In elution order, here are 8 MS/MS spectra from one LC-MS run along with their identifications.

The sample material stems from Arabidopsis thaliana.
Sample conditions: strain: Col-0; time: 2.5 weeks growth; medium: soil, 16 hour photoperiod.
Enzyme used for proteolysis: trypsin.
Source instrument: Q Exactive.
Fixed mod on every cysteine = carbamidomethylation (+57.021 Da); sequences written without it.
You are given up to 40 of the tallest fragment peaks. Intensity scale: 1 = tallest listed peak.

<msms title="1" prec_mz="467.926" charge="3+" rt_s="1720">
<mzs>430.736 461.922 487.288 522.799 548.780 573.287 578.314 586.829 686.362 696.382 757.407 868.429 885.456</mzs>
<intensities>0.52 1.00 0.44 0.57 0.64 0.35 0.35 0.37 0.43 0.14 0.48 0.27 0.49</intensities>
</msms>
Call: QTQALFGRPDIR
Chance of being right: 90%
Ion assignments: 430.736 y7 2+; 461.922 prec-H2O 3+; 487.288 y8 2+; 522.799 y9 2+; 548.780 b10-H2O 2+; 578.314 y10-NH3 2+; 586.829 y10 2+; 696.382 y6-NH3; 885.456 b8-NH3

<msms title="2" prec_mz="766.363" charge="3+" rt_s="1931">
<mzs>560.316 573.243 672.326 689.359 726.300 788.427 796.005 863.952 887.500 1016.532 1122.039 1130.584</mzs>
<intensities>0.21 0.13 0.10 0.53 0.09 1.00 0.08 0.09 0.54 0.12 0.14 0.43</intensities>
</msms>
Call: VSEQEVGM[+15.9949]YQNEVVESQGIR
Chance of being right: 90%
Ion assignments: 560.316 y5; 573.243 b5; 672.326 b6; 689.359 y6; 788.427 y7; 887.500 y8; 1016.532 y9; 1130.584 y10

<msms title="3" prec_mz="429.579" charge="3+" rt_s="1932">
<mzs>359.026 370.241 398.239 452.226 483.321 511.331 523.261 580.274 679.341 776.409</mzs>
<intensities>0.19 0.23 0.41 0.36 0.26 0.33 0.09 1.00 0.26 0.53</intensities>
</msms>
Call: IIGGGLPVGAYGGR
Chance of being right: 90%
Ion assignments: 370.241 a5; 398.239 b5; 452.226 y4; 511.331 b6; 523.261 y5; 580.274 y6; 679.341 y7; 776.409 y8

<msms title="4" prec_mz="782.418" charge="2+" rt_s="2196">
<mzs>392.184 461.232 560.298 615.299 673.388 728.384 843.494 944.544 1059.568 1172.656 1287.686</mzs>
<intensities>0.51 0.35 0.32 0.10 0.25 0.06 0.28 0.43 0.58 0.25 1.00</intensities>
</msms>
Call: YLDLDTGIIVANEK
Chance of being right: 99%
Ion assignments: 392.184 b3; 461.232 y4; 560.298 y5; 673.388 y6; 843.494 y8; 944.544 y9; 1059.568 y10; 1172.656 y11; 1287.686 y12

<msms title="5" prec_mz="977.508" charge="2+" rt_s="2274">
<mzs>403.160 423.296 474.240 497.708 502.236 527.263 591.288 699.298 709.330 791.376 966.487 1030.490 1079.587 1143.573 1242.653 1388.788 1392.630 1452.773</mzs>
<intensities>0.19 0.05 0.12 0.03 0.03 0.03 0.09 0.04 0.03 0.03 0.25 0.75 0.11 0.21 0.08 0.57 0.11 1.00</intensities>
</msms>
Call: MVDGVPLVIPEVNPEAM[+15.9949]K
Chance of being right: 90%
Ion assignments: 403.160 b4; 423.296 internal PLVI; 474.240 a5; 502.236 b5; 591.288 y5; 966.487 y9-CH4SO; 1030.490 y9; 1143.573 y10; 1242.653 y11; 1388.788 y13-CH4SO; 1452.773 y13

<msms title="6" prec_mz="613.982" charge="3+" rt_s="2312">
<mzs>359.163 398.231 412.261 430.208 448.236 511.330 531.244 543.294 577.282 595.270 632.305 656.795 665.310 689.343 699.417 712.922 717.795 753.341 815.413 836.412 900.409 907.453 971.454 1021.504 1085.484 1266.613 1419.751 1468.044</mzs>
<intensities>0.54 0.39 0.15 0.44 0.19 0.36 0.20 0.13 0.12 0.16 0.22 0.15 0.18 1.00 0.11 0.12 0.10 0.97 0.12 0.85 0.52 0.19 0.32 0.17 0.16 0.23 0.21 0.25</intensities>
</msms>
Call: AQVVIPFNAFGTM[+15.9949]AMAR
Chance of being right: 85%
Could also be: something else (15%)
Ion assignments: 430.208 internal PFNA; 448.236 y4; 511.330 b5; 577.282 internal PFNAF; 595.270 y5; 656.795 y12-NH3 2+; 665.310 y12 2+; 689.343 y7-CH4SO; 753.341 y7; 836.412 y8-CH4SO; 900.409 y8; 907.453 y9-CH4SO; 971.454 y9; 1085.484 y10

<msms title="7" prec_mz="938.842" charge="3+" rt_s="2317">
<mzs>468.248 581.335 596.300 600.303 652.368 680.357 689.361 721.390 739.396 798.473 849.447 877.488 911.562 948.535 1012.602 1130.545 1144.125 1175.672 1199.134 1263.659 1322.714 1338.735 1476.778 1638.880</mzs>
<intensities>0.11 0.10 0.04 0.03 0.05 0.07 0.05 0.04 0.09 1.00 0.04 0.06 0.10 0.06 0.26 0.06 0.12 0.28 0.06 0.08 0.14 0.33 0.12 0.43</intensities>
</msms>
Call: AVTEQAGVLAHVSNVYYTIPQIELAK
Chance of being right: 90%
Ion assignments: 468.248 internal PQIE; 581.335 internal PQIEL; 600.303 b6; 652.368 internal PQIELA; 680.357 b14-H2O 2+; 689.361 b14 2+; 798.473 y7; 911.562 y8; 1012.602 y9; 1175.672 y10; 1199.134 y22-NH3 2+; 1263.659 b13; 1322.714 y24 2+; 1338.735 y11; 1476.778 b15; 1638.880 y14

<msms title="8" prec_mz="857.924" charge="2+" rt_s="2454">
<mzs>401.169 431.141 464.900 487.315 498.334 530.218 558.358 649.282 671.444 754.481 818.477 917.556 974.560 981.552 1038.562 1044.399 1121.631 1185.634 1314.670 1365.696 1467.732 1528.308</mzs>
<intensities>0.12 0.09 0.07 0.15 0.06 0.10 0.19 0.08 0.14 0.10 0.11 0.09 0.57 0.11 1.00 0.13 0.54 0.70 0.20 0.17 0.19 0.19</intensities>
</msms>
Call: VGEDEFGYM[+15.9949]LANILK
Chance of being right: 99%
Ion assignments: 401.169 b4; 431.141 internal GEDE; 487.315 y4; 530.218 b5; 558.358 y5; 671.444 y6; 754.481 y7-CH4SO; 818.477 y7; 974.560 y9-CH4SO; 981.552 y8; 1038.562 y9; 1044.399 b9; 1121.631 y10-CH4SO; 1185.634 y10; 1314.670 y11; 1365.696 y12-CH4SO